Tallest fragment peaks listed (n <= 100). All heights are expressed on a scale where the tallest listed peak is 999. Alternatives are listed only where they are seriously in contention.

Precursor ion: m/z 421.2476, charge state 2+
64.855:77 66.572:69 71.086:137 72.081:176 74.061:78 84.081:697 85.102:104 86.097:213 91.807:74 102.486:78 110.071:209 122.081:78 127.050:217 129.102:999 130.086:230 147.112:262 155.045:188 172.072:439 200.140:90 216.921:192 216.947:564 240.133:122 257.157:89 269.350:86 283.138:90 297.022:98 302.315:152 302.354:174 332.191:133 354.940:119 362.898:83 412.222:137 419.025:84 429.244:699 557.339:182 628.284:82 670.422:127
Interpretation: GNLKPGQK (0.99)
Mods: none | Error: -1.3 ppm | Backbone bonds with an ion: 5 of 7 | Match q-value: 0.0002 | Source protein: Uncharacterized protein (QR46_2370, A0A132NUB7) | Protein positions: 294-301 | Protein's organism: Giardia duodenalis | Observed mass: 840.481 Da | Stretches of unproven order: G1-N2, G6-Q7
Peak assignments:
84.081  immonium K-NH3
86.097  immonium L/I
129.102  y1-H2O+
130.086  y1-NH3+
147.112  y1+
155.045  b2-NH3+
172.072  b2+
257.157  a3+
283.138  internal-PGQ
332.191  y3+
412.222  y4-NH3+
429.244  y4+
557.339  y5+
670.422  y6+

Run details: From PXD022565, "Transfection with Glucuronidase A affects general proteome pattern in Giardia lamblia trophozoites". The sample material stems from Giardia duodenalis assemblage B. The sample: strain: WBC6; material: trophozoites; genotype: wild type (untransfected); medium: modified TYI-S-33. Protein digestion was performed with trypsin. Fragmentation: HCD; instrument: Q Exactive HF.